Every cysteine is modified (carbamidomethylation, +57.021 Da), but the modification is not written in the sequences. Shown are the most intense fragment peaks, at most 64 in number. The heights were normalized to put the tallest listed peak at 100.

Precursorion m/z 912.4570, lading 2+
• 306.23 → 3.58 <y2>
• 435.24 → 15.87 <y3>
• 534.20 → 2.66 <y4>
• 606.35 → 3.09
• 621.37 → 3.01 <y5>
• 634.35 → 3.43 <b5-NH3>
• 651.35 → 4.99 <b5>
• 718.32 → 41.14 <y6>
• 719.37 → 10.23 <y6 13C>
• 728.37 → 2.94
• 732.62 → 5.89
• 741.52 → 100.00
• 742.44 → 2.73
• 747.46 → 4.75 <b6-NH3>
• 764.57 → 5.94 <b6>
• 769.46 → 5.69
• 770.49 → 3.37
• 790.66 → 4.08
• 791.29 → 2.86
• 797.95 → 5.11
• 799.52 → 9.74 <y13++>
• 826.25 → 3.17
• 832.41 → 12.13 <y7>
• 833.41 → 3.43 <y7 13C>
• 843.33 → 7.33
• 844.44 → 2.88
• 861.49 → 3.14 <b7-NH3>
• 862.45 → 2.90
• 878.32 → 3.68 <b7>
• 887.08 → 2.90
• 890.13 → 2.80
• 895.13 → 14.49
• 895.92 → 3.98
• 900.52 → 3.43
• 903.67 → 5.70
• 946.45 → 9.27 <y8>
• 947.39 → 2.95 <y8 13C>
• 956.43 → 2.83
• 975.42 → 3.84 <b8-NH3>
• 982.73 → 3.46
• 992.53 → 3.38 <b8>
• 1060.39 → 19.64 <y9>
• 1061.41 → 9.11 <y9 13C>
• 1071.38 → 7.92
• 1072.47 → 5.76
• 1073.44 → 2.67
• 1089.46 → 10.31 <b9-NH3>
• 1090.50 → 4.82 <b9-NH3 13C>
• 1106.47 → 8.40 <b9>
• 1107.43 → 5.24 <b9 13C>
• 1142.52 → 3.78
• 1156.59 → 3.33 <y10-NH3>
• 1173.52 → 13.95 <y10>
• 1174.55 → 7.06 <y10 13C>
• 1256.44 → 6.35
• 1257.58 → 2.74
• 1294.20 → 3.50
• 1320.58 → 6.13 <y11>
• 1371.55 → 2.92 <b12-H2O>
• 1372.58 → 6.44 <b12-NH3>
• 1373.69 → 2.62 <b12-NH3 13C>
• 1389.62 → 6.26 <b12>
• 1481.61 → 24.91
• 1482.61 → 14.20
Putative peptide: ILYNFLNNNPSVEMR
Certainty: very high
Lower-ranked matches: none
PTMs: none
Formula: C81H126N22O24S
Calculated mass: 1822.9036 Da
Precursor mass error: -2.3 ppm
Intensity explained: 49%
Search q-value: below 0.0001

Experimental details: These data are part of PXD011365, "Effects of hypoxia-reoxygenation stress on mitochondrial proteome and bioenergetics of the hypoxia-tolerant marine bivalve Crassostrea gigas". The analysed material came from Magallana gigas. The sample: material: gill mitochondria; extract: phosphoprotein-enriched mitochondrial proteins. Enzyme used for proteolysis: trypsin. MS2 resolution: low (0.5 m/z tolerance).